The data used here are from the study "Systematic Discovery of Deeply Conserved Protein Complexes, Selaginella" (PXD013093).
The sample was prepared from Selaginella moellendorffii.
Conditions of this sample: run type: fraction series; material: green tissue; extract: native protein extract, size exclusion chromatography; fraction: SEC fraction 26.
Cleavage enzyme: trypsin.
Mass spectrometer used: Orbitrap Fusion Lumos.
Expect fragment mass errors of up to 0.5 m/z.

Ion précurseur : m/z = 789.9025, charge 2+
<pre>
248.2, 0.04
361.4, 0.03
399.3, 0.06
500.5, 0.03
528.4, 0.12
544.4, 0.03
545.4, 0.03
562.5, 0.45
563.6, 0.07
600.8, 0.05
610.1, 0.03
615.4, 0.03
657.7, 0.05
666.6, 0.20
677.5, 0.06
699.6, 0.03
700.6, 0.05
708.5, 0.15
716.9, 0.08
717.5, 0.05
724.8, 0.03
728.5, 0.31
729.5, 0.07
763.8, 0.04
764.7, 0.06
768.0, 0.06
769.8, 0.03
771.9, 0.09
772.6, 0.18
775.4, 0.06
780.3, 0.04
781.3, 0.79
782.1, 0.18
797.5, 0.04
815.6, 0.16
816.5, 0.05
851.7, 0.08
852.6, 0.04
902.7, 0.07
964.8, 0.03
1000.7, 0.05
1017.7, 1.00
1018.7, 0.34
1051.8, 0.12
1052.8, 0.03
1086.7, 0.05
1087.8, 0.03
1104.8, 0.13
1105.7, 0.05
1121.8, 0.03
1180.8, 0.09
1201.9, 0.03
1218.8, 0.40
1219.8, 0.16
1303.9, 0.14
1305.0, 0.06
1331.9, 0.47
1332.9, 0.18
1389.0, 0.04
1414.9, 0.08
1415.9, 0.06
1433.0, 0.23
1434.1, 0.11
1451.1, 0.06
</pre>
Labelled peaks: y2 +TK = 248.2; y3 +L = 361.4; y5 +SN = 562.5; y6 +D = 677.5; y7 +S = 764.7; y8 +S = 851.7; y9 +L = 964.8; y10 +S = 1051.8; y11 +E = 1180.8; b4 = 528.4; b5 +S = 615.4; b6 +L = 728.5; b7 +S = 815.6; b8 +S = 902.7; b9 +D = 1017.7; b10 +S = 1104.8; b11 +N = 1218.8; b12 +L = 1331.9; b12(2+) = 666.6; b13 +T = 1433.0; b7-H2O = 797.5; b9-NH3 = 1000.7; b10-H2O = 1086.7; b11-NH3 = 1201.9; b13-H2O = 1414.9; a4 = 500.5; a6 = 700.6; a12 = 1303.9; p-H2O(2+) = 781.3; y5 isotope = 563.6; b6 isotope = 729.5; b7 isotope = 816.5; y8 isotope = 852.6; b9 isotope = 1018.7; y10 isotope = 1052.8; b10 isotope = 1105.7; b11 isotope = 1219.8; b12 isotope = 1332.9; b13 isotope = 1434.1
Proposed peptides:
1. RLEESLSSDSNLTK (confidence 0.99)
Formula: C64H111N19O27
Mass error: +0.5 ppm
Matched intensity: 81%